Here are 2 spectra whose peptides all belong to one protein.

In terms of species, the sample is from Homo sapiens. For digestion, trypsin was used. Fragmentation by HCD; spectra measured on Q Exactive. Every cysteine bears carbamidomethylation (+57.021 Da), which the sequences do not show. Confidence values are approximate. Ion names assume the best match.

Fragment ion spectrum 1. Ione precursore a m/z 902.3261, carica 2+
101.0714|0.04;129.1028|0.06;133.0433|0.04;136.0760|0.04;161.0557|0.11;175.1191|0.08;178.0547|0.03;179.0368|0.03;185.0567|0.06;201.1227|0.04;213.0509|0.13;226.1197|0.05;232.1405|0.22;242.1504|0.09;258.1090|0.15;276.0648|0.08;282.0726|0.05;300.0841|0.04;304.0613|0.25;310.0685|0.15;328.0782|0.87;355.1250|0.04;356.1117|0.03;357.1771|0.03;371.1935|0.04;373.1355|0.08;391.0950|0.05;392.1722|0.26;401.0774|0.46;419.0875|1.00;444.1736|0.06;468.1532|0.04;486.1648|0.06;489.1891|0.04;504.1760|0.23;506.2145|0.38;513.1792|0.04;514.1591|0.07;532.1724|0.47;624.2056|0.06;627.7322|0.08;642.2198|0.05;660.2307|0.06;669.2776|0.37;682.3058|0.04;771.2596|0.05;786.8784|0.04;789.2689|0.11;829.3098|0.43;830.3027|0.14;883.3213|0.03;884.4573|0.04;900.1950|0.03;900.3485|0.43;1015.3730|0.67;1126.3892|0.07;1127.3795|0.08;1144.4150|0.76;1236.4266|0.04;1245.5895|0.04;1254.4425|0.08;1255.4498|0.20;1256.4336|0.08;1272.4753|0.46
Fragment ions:
- y1 +R, 175.12
- y2 +G, 232.14
- y3 +C, 392.17
- y4 +N, 506.21
- y5 +Y, 669.28
- y6 +C, 829.31
- y7 +A, 900.35
- y8 +D, 1015.37
- y9 +E, 1144.42
- y10 +Q, 1272.48
- b2 +[+27.9949]-DC, 304.06
- b3 +D, 419.09
- b4 +L, 532.17
- b5 +Q, 660.23
- b6 +E, 789.27
- y4-NH3, 489.19
- y7-NH3, 883.32
- y9-NH3, 1127.38
- y10-NH3, 1255.45
- y10-H2O 2+, 627.73
- b3-H2O, 401.08
- b4-H2O, 514.16
- b5-H2O, 642.22
- b6-H2O, 771.26
- a2, 276.06
- a3, 391.10
- a4, 504.18
- internal LQ, 242.15
- internal QE, 258.11
- internal QED-H2O, 355.13
- internal DLQ, 357.18
- internal LQE, 371.19
- internal QED, 373.14
- internal QEDA, 444.17
- imm Q, 101.07
- imm C(cam), 133.04
- imm Y, 136.08
Rank 1: [+27.9949]-DCDLQEDACYNCGR
Chance of being right: 0.85
Other possibilities: none in contention

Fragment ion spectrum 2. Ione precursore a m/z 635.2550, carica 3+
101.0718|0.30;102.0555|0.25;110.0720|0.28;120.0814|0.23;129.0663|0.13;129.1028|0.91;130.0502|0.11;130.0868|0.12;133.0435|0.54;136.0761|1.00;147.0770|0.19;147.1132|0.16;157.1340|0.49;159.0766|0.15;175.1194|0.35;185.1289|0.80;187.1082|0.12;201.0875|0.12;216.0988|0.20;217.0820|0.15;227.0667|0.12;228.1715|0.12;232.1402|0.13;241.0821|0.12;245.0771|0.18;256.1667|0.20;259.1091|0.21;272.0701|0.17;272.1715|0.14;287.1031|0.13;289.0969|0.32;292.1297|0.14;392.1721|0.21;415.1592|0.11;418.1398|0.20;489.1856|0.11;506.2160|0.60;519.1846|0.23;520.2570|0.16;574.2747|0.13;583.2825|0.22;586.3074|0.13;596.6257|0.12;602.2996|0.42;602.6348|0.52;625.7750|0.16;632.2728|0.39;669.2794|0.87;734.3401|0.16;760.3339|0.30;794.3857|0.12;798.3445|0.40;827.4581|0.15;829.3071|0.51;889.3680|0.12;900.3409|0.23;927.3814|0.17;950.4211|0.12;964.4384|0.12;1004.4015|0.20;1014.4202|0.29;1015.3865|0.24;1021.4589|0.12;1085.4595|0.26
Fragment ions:
- y1 +R, 175.12
- y2 +G, 232.14
- y3 +C, 392.17
- y4 +N, 506.22
- y5 +Y, 669.28
- y6 +C, 829.31
- y6 2+, 415.16
- y7 +A, 900.34
- y8 +D, 1015.39
- b4, 519.18
- b5 +L, 632.27
- b6 +Q, 760.33
- b7 +E, 889.37
- b8 +D, 1004.40
- y4-NH3, 489.19
- imm Q, 101.07
- imm E, 102.06
- imm C(cam), 133.04
- imm Y, 136.08
Rank 1: KDCDLQEDACYNCGR
Chance of being right: 0.99
Other possibilities: none in contention

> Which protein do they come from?
CCHC-type zinc finger nucleic acid binding protein (CNBP, P62633).

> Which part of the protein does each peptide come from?
KDCDLQEDACYNCGR (65-79), DCDLQEDACYNCGR (66-79).

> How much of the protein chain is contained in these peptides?
15 of 177 residues, which is 8%.